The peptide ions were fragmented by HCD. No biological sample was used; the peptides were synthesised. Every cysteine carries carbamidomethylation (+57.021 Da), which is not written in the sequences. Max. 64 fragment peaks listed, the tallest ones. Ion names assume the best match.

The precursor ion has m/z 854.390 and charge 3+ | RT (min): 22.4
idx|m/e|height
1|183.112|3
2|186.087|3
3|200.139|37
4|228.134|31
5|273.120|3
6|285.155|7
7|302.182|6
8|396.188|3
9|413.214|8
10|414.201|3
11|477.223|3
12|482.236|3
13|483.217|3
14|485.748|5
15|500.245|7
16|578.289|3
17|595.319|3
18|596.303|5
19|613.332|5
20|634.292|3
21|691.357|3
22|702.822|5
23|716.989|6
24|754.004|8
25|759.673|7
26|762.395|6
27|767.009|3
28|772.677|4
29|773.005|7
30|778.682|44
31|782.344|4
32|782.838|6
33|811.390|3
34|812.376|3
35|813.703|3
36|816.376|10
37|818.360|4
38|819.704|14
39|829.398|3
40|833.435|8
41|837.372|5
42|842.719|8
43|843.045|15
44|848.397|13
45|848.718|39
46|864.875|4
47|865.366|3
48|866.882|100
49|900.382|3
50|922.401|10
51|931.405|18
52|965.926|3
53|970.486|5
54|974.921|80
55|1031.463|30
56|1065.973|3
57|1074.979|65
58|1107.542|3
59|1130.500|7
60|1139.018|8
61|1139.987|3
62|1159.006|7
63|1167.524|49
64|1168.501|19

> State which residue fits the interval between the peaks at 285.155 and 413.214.
For a gap of 128.059, the match is glutamine (Q), with residue mass 128.059.

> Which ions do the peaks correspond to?
mz,ion
477.223,y4
691.357,y6 +TI
762.395,y7 +A
833.435,y8 +A
970.486,y9 +H
485.748,y9^2
1107.542,y10 +H
634.292,y11^2 +C
702.822,y12^2 +H
782.838,y13^2 +C
818.360,y14^2 +A
866.882,y15^2 +P
931.405,y16^2 +E
974.921,y17^2 +S
1031.463,y18^2 +L
1074.979,y19^2 +S
1139.018,y20^2 +Q
759.673,y20^3
1167.524,y21^2 +G
778.682,y21^3
816.376,y22^3 +L
228.134,b2 +NL
285.155,b3 +G
413.214,b4 +Q
500.245,b5 +S
613.332,b6 +L
829.398,b8 +SE
864.875,b15^2
900.382,b16^2 +A
922.401,y16-H2O^2
965.926,y17-H2O^2
1065.973,y19-H2O^2
1130.500,y20-NH3^2
1159.006,y21-NH3^2
396.188,b4-NH3
482.236,b5-H2O
483.217,b5-NH3
595.319,b6-H2O
596.303,b6-NH3
811.390,b8-H2O
812.376,b8-NH3
200.139,a2
848.397,precursor-H2O^3
848.718,precursor-NH3^3
186.087,int. GQ
273.120,int. GQS

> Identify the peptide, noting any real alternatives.
NLGQSLSEPACHCHHAATIAACR
Confidence: 99%